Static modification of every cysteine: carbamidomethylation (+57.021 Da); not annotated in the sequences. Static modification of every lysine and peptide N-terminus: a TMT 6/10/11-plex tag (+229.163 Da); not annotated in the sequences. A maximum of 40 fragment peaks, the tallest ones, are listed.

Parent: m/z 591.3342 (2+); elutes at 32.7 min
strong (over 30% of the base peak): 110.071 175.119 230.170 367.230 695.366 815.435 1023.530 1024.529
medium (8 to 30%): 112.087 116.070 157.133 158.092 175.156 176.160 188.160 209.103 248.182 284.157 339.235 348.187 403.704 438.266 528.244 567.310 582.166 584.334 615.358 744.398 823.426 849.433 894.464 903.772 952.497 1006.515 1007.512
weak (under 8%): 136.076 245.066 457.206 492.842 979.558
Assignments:
m/z 175.119: y_1 +R
m/z 615.358: y_5
m/z 744.398: y_6 +E
m/z 815.435: y_7 +A
m/z 367.230: b_1 +H
m/z 438.266: b_2 +A
m/z 567.310: b_3 +E
m/z 695.366: b_4 +Q
m/z 348.187: b_4++
m/z 823.426: b_5 +Q
m/z 894.464: b_6 +A
m/z 158.092: y_1-NH3
m/z 403.704: b_5-NH3++
m/z 339.235: a_1
m/z 457.206: internal AEQQ
m/z 110.071: H immonium
m/z 112.087: R-NH3 immonium
m/z 230.170: cleaved tag
Suggested sequence: HAEQQALR (confidence 99%)
Mass error: +1.9 ppm
Cleavages seen: 7 of 7
Protein: Histone-arginine methyltransferase CARM1 (CARM1, Q86X55)
Location: 50-57
Precursor neutral mass: 1180.654 Da
Order not shown by the fragments: none

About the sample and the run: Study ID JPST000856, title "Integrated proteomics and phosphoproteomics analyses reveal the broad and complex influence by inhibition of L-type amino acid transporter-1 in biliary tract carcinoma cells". Source organism: Homo sapiens. Digest: trypsin. Source instrument: Q Exactive.